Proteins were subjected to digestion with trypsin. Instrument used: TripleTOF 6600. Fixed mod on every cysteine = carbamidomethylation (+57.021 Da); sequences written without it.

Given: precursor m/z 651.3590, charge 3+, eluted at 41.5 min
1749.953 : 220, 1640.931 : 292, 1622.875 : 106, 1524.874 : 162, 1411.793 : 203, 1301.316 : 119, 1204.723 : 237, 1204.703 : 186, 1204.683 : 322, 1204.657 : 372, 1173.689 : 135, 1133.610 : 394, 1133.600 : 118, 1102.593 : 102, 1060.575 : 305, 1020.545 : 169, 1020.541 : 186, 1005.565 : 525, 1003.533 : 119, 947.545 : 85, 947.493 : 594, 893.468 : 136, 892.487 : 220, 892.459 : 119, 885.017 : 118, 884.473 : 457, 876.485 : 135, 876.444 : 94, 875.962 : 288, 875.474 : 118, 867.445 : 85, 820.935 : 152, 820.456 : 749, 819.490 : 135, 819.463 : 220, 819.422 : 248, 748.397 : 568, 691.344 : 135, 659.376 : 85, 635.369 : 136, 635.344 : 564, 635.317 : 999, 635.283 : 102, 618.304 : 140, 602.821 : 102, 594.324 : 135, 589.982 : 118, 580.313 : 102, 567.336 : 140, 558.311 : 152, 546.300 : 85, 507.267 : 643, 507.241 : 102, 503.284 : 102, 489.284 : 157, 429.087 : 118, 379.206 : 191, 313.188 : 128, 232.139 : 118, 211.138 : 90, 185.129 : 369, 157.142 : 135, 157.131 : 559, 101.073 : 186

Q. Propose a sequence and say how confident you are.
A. ALQDITHLLQAIQQFGR
Match probability: 99%
Also possible: none

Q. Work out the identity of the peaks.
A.
  157.131 a2
  185.129 b2
  232.139 y2
  313.188 b3
  379.206 y3
  503.284 b9++
  507.267 y4
  558.311 b10-H2O++
  589.982 y15+++
  594.324 b11-NH3++
  618.304 y5-NH3
  635.317 y5
  659.376 b12++
  748.397 y6
  819.463 y7
  820.456 y14++
  875.474 b8-NH3
  875.962 y15-NH3++
  884.473 y15++
  892.487 b8
  947.493 y8
  1005.565 b9
  1060.575 y9
  1133.610 b10
  1173.689 y10
  1204.657 b11
  1411.793 y12
  1524.874 y13
  1622.875 y14-NH3
  1749.953 y15-H2O